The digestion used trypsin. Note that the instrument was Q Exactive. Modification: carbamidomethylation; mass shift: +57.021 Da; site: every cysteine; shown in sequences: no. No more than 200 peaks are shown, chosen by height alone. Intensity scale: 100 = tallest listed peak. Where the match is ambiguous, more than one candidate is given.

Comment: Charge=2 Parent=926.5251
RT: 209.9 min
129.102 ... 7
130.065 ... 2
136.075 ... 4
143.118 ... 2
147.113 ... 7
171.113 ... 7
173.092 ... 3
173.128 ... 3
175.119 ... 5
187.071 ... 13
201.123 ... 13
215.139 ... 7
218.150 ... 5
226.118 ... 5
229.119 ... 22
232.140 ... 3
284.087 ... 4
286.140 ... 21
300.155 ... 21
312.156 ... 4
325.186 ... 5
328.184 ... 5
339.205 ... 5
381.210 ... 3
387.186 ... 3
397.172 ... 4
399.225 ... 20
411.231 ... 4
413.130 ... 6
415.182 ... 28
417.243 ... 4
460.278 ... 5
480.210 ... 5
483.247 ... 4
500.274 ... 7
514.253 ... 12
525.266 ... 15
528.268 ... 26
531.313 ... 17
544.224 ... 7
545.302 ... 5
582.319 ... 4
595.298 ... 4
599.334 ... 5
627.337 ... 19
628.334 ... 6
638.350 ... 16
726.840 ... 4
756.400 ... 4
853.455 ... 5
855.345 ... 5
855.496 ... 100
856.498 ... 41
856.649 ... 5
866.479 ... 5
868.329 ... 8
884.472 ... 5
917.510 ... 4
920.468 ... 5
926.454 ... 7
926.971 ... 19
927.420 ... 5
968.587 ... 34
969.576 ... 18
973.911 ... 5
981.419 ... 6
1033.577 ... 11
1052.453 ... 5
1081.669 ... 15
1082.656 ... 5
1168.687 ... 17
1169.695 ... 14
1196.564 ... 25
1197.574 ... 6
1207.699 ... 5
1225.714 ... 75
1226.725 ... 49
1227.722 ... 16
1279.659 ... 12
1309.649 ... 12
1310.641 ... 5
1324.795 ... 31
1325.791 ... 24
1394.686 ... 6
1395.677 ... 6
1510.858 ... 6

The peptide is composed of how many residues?
It contains 18 residues.

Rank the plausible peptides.
LDLGEVGSLLPQVAELAK, probability 0.99

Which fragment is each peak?
855.496 y8, 1225.714 y12, 1226.725 y12 13C, 856.498 y8 13C, 968.587 y9, 1324.795 y13, 415.182 internal DLGE, 528.268 b5, 1325.791 y13 13C, 229.119 b2, 286.140 internal DLG, 300.155 internal LGE, 399.225 b4, 627.337 b6, 1168.687 y11, 531.313 y5, 1227.722 y12 13C2, 638.350 internal PQVAEL, 525.266 internal PQVAE, 1081.669 y10, 1169.695 y11 13C, 201.123 a2, 187.071 internal GE, 171.113 internal LG, 147.113 y1, 500.274 a5, 129.102 y1-H2O, 1510.858 y15, 884.472 b9, 339.205 internal LPQ, 460.278 y4, 866.479 b9-H2O, 226.118 internal PQ, 1207.699 y12-H2O, 218.150 y2, 325.186 internal PQV, 917.510 precursor-H2O^2, 381.210 b4-H2O, 143.118 internal LG-CO

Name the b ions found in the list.
b2, b4, b5, b6 and b9.

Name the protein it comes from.
Uncharacterized protein (THAPSDRAFT_22521, B8C1M5, Thalassiosira pseudonana), residues 260 to 277.

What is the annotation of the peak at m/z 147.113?
Peak at m/z 147.113, assigned y1: the last residue (K), charge 1+.